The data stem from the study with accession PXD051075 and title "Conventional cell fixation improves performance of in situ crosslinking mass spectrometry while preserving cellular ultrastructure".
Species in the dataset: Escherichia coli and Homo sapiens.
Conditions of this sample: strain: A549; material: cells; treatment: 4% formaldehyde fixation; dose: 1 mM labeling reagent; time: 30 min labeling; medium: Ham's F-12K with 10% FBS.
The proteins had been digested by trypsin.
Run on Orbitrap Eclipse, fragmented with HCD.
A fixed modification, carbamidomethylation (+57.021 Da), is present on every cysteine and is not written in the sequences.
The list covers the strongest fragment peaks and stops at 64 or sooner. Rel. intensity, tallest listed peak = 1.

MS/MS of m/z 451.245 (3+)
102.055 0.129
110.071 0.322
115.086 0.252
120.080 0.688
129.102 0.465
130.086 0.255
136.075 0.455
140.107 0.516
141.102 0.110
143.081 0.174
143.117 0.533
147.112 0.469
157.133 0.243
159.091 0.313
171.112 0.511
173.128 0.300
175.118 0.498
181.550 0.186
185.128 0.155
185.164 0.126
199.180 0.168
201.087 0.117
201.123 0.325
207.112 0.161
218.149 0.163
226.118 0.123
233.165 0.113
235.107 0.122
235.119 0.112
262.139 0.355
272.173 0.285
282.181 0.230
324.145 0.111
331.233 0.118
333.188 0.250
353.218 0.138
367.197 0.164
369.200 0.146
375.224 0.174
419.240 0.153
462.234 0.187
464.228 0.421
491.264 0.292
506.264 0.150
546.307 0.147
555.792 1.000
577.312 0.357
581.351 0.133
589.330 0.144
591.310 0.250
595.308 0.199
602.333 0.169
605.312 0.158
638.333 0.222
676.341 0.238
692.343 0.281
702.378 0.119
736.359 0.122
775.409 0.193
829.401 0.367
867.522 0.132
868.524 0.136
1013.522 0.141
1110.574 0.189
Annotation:
y1 +K	147.112
y2 +D	262.139
y3 +L	375.224
y4 +M	506.264
y5 +W	692.343
y6 +H	829.401
y7 +K[Propionyl]	1013.522
y8 +P	1110.574
y8^2+	555.792
y9^2+ +A	591.310
b2 +VA	171.112
y1-H2O	129.102
y1-NH3	130.086
a2	143.117
int. APK[Propionyl]	353.218
int. PK[Propionyl]H	419.240
int. PK[Propionyl]HWM	736.359
immonium H	110.071
immonium W	159.091
Plausible peptides:
1) VAAPK[Propionyl]HWMLDK (confidence 0.90)
Mods: propionylation on K5 | Share of listed intensity explained: 39% | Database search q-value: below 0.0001 | Neutral mass: 1350.713 Da